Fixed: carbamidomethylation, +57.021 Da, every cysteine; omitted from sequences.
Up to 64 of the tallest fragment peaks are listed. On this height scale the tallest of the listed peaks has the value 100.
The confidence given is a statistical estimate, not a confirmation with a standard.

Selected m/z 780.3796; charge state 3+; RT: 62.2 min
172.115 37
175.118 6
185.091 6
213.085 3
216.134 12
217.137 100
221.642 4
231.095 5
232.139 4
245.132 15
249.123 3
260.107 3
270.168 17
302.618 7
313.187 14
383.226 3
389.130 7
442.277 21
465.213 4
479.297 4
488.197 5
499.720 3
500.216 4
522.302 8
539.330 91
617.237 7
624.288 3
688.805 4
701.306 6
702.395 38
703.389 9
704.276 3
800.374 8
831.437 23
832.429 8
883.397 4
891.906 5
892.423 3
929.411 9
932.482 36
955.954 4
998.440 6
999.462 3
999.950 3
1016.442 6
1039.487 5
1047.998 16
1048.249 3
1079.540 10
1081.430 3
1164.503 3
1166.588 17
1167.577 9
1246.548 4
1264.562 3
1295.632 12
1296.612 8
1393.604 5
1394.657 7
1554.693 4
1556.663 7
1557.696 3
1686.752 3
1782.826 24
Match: MIPSKPMCVESFTEYPPLGR 0.99
Molecular formula: C104H163N25O30S3; Error: +0.4 ppm; Bonds covered: 14 of 19; Source protein: Elongation factor 1-alpha (ASPBRDRAFT_180763, A0A1L9UG37); Residues: 403-422; Organism: Aspergillus brasiliensis; Measured neutral mass: 2338.117 Da
Fragment matches:
y1	175.118
y2	232.139
y4	442.277
y4++	221.642
y5	539.330
y5++	270.168
y6	702.395
y7	831.437
y8	932.482
y9	1079.540
y10	1166.588
y11	1295.632
y15	1782.826
y15++	891.906
y16++	955.954
y17++	999.462
y18++	1047.998
b2	245.132
y5-NH3	522.302
y15-NH3++	883.397
y18-NH3++	1039.487
a2	217.137
internal-PS	185.091
internal-SK	216.134
internal-FT	249.123
internal-CV	260.107
internal-PSK	313.187
internal-PMC	389.130
internal-PMCV	488.197
internal-PMCVE	617.237
internal-PSKPMC	701.306
internal-PMCVES	704.276

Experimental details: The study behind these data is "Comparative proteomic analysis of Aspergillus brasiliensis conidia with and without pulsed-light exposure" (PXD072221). The biological material was derived from Aspergillus brasiliensis CBS 101740. Experimental condition: strain: CBS 101740; material: conidia; treatment: untreated control; dose: 0 J/cm2. Proteolysis: trypsin. Mass spectrometer used: Q Exactive HF.